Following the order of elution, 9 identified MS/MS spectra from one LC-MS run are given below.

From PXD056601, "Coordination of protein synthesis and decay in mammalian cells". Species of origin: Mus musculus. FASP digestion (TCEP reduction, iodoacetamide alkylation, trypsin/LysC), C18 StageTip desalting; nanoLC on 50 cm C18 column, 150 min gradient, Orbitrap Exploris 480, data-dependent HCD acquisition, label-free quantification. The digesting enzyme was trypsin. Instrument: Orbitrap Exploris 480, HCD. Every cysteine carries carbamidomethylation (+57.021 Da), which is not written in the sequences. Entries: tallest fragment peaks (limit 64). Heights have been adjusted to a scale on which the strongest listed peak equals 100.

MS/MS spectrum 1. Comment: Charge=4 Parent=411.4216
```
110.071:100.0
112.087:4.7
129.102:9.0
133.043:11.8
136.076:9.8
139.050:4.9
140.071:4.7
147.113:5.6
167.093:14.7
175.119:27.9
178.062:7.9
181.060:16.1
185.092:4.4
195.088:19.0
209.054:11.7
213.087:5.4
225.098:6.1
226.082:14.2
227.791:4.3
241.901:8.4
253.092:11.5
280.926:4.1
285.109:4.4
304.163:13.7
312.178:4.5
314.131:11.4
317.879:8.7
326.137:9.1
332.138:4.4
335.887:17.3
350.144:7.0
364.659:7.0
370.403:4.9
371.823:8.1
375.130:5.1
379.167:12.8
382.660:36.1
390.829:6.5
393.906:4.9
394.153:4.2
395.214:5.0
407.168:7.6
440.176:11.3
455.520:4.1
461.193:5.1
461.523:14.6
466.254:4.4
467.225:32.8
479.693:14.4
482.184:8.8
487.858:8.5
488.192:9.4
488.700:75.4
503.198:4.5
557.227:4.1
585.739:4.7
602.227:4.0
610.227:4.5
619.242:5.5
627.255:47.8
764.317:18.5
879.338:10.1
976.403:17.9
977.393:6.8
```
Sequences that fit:
#1 ENQTGHPDHCYER (confidence 99%)
Fragment assignments:
110.07	imm(H)
112.09	imm(R-NH3)
133.04	imm(C(cam))
136.08	imm(Y)
167.09	GH-CO internal
175.12	y1
185.09	PD-CO internal
195.09	GH internal
213.09	PD internal
225.10	DH-CO internal
226.08	b2-H2O
253.09	DH internal
304.16	y2
314.13	y4²⁺
326.14	y7³⁺
350.14	HPD internal
371.82	y8³⁺
382.66	y5²⁺
390.83	y9³⁺
407.17	precursor-NH3⁴⁺
440.18	b8²⁺
467.23	y3
479.69	y7-H2O²⁺
488.70	y7²⁺
557.23	y8²⁺
585.74	y9²⁺
610.23	y4-NH3
627.26	y4
764.32	y5
879.34	y6
976.40	y7

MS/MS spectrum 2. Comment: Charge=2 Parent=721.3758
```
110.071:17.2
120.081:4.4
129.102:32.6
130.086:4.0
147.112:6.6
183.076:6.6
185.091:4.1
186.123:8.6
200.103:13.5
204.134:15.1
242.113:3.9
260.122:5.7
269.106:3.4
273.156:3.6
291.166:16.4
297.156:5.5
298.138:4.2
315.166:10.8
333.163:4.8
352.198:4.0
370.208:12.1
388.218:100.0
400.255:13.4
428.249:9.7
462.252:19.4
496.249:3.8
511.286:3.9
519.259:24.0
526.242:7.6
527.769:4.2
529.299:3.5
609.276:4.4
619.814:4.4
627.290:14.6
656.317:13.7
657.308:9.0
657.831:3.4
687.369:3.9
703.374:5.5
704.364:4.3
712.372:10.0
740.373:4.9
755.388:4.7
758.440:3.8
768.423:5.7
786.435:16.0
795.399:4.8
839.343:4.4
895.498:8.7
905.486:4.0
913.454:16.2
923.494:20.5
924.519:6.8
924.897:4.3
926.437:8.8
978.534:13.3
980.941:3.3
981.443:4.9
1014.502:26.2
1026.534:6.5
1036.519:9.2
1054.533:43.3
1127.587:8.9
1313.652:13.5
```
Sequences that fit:
#1 KGEITGTVHMPSGK (confidence 99%)
Fragment assignments:
110.07	imm(H)
129.10	y1-H2O
130.09	y1-NH3
147.11	y1
185.09	PS internal
186.12	b2
204.13	y2
242.11	PSG internal
260.12	TGT internal
269.11	HM internal
273.16	y3-H2O
291.17	y3
297.16	b3-H2O
298.14	b3-NH3
315.17	b3
370.21	y4-H2O
388.22	y4
400.26	a4
428.25	b4
462.25	b9²⁺
511.29	b5-H2O
519.26	y5
527.77	b10²⁺
529.30	b5
619.81	b12²⁺
656.32	y6
687.37	b7
712.37	precursor-H2O²⁺
755.39	y7
758.44	a8
768.42	b8-H2O
786.44	b8
895.50	a9
905.49	b9-H2O
913.45	y9
923.49	b9
1014.50	y10
1026.53	a10
1036.52	b10-H2O
1054.53	b10
1127.59	y11
1313.65	y13

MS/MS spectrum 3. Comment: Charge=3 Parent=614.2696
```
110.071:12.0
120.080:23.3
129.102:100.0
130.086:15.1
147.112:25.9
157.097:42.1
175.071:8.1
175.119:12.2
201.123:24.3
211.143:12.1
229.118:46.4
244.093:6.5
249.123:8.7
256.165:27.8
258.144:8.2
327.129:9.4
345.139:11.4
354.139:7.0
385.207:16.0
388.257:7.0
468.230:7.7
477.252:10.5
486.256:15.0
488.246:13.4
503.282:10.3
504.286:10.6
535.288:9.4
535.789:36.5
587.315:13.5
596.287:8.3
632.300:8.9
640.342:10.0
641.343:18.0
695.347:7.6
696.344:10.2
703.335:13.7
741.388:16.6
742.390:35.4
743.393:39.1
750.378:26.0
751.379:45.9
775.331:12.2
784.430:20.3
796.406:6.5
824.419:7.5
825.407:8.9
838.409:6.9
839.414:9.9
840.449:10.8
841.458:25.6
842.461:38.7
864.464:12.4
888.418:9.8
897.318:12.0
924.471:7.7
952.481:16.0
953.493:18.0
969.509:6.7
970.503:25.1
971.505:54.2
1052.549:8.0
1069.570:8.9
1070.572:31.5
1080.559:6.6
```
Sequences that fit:
#1 ADAHEEDELQAAEEQR (confidence 90%)
Fragment assignments:
110.07	imm(H)
175.12	y1
327.13	b6²⁺
632.30	y5
703.34	y6
897.32	b8
Further peaks fit a co-eluting peptide: GVVEVTHDLQK (2+, m/z 612.83): y1 147.11, b2 157.10, b3 256.17, b4 385.21, y3 388.26, y4 503.28, y5 640.34, y6 741.39

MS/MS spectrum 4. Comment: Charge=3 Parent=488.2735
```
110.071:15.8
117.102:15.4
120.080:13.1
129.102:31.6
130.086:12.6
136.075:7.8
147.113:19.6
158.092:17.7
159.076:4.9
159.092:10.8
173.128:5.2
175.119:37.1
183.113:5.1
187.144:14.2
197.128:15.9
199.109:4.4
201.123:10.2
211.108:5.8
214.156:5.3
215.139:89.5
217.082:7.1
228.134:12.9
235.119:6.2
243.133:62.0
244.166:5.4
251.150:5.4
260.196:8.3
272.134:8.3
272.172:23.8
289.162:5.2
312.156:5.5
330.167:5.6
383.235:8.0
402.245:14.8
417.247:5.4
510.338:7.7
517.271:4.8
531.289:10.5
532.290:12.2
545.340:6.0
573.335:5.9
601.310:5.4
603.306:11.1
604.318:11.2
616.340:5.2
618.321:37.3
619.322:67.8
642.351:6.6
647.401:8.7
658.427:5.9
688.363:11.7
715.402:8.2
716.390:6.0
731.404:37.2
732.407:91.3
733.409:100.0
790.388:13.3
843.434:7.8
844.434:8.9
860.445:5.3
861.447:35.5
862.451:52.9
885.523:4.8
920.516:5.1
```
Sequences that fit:
#1 VQLTTCIHHIIK (confidence 90%)
Fragment assignments:
110.07	imm(H)
129.10	y1-H2O
130.09	y1-NH3
147.11	y1
187.14	y3²⁺
211.11	b2-NH3
228.13	b2
260.20	y2
510.34	y4
647.40	y5
920.52	y7

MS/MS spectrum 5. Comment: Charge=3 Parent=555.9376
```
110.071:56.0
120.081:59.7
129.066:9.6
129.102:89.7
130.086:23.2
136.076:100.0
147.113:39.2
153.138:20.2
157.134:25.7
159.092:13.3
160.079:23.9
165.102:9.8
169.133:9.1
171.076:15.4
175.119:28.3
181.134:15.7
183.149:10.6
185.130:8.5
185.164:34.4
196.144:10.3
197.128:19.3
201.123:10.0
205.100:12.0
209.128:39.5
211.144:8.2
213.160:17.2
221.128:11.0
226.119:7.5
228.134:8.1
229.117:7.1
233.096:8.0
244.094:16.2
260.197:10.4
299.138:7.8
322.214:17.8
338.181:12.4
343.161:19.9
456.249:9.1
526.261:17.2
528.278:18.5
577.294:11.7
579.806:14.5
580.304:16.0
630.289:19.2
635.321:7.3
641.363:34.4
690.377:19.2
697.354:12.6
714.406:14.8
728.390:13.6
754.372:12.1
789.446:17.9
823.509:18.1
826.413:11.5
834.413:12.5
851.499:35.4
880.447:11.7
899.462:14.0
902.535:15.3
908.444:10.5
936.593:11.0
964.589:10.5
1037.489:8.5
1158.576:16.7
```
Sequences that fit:
#1 MTFQPLNHGFSTSAK (confidence 90%)
Fragment assignments:
110.07	imm(H)
120.08	imm(F)
129.10	y1-H2O
130.09	y1-NH3
147.11	y1
201.12	y2-NH3
205.10	a2
233.10	b2
579.81	y11²⁺
580.30	y11²⁺ isotope
635.32	y12-NH3²⁺
697.35	y7
834.41	y8
1158.58	y11

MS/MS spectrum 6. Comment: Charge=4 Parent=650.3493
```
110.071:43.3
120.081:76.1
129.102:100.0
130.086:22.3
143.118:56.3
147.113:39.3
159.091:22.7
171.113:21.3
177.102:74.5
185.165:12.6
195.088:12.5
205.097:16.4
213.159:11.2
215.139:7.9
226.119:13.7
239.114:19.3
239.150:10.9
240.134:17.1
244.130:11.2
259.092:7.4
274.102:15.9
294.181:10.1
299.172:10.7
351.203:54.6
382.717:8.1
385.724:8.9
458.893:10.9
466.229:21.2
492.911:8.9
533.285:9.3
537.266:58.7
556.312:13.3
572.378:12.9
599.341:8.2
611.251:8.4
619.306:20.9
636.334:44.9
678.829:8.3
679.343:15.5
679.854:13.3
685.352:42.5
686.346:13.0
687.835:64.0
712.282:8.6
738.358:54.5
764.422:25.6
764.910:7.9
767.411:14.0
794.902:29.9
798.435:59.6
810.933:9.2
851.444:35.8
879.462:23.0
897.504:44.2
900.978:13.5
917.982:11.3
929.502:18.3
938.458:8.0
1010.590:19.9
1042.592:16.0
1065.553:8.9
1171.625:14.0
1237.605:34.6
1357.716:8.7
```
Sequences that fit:
#1 GLQKEEIVLLTHGDSVDKVADGFK (confidence 99%)
Fragment assignments:
110.07	imm(H)
120.08	imm(F)
129.10	y1-H2O
130.09	y1-NH3
143.12	a2
147.11	y1
171.11	b2
177.10	GF-CO internal
185.17	IV-CO internal
195.09	HG internal
205.10	GF internal
213.16	IV internal
215.14	LT internal
239.11	TH internal
244.13	DK internal
259.09	EE internal
294.18	y2
299.17	b3
351.20	y3
382.72	y7²⁺
458.89	y13³⁺
466.23	y4
533.29	y10²⁺
537.27	y5
556.31	b5
619.31	y12²⁺
636.33	y6
678.83	y13-H2O²⁺
685.35	b6
687.84	y13²⁺
738.36	y14²⁺
767.41	b14²⁺
794.90	y15²⁺
798.44	b7
810.93	b15²⁺
851.44	y16²⁺
879.46	y8
897.50	b8
900.98	y17²⁺
917.98	b17²⁺
1010.59	b9
1065.55	y10
1237.61	y12

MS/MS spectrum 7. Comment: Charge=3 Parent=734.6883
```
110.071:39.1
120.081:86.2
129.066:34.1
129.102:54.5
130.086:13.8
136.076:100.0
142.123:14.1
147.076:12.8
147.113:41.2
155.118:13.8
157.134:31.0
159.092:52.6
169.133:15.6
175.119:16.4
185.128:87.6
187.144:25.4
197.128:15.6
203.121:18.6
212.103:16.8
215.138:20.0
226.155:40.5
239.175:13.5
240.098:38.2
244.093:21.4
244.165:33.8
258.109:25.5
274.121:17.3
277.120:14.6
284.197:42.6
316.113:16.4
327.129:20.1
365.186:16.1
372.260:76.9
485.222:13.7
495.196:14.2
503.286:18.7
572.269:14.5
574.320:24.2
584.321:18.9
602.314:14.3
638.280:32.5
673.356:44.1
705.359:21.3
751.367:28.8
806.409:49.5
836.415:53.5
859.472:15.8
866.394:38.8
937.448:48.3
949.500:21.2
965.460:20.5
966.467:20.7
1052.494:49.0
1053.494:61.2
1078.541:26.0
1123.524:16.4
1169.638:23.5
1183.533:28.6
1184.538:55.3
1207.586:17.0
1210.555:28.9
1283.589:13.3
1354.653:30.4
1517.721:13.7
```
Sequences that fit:
#1 LTNENLYFEELYADDPKK (confidence 99%)
Fragment assignments:
120.08	imm(F)
129.10	y1-H2O
130.09	y1-NH3
136.08	imm(Y)
147.11	y1
187.14	a2
197.13	b2-H2O
215.14	b2
372.26	y3
572.27	b5
602.31	y5
673.36	y6
836.42	y7
937.45	y15²⁺
949.50	y8
1078.54	y9
1207.59	y10
1354.65	y11
1517.72	y12

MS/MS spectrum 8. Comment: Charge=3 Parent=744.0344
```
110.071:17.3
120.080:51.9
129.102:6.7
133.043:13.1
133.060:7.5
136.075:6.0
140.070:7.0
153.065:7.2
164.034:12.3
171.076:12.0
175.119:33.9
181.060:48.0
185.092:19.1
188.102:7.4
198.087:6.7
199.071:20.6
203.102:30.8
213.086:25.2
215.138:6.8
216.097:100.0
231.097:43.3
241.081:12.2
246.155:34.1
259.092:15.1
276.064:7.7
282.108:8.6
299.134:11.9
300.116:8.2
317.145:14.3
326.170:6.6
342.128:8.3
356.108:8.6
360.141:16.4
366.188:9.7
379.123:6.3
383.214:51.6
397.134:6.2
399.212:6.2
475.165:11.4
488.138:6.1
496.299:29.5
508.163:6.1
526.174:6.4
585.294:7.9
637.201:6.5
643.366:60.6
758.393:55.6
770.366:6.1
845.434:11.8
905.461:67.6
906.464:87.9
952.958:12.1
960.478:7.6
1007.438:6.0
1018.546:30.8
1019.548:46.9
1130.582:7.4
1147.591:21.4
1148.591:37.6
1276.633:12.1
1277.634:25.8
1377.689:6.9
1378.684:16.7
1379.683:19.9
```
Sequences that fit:
#1 DPLSEITEQEKDFLWSHR (confidence 90%)
Fragment assignments:
110.07	imm(H)
120.08	imm(F)
175.12	y1
185.09	a2
213.09	b2
326.17	b3
399.21	y3
585.29	y4
845.43	y6
952.96	y15²⁺
960.48	y7

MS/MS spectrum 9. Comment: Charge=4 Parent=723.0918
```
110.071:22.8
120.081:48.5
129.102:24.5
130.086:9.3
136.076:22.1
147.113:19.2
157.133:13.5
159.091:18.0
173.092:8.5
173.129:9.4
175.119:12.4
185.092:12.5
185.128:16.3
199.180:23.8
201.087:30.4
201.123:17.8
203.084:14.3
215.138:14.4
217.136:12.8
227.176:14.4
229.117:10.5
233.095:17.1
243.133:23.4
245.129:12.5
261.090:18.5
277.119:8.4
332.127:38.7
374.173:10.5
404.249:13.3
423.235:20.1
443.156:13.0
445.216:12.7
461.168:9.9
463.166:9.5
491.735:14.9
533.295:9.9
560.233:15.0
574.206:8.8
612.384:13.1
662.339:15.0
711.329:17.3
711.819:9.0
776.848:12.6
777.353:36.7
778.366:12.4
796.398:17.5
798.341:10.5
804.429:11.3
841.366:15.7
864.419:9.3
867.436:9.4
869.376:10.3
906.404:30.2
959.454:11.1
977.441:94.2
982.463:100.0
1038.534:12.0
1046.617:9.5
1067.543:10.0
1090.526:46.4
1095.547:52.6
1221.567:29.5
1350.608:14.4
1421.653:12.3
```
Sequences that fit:
#1 LATHPFEADLLEMAEMIAEDEEKEK (confidence 99%)
Fragment assignments:
110.07	imm(H)
120.08	imm(F)
129.10	y1-H2O
130.09	y1-NH3
147.11	y1
157.13	a2
173.09	AT internal
185.13	b2
199.18	LL-CO internal
201.09	EA internal
201.12	DL-CO internal
203.08	MA internal
215.14	LE-CO internal
217.14	PF-CO internal
227.18	LL internal
229.12	DL internal
233.10	EM-CO internal
243.13	LE internal
245.13	PF internal
261.09	EM internal
277.12	FE internal
332.13	EMA internal
374.17	PFE internal
404.25	y3
423.24	b4
461.17	EMAE internal
463.17	MAEM internal
491.74	b9²⁺
533.30	y4
560.23	PFEAD internal
662.34	y5
711.33	y12²⁺
776.85	y13²⁺
796.40	b7
841.37	y14²⁺
867.44	b8
906.40	y7
977.44	y8
982.46	b9
1090.53	y9
1095.55	b10
1221.57	y10
1350.61	y11
1421.65	y12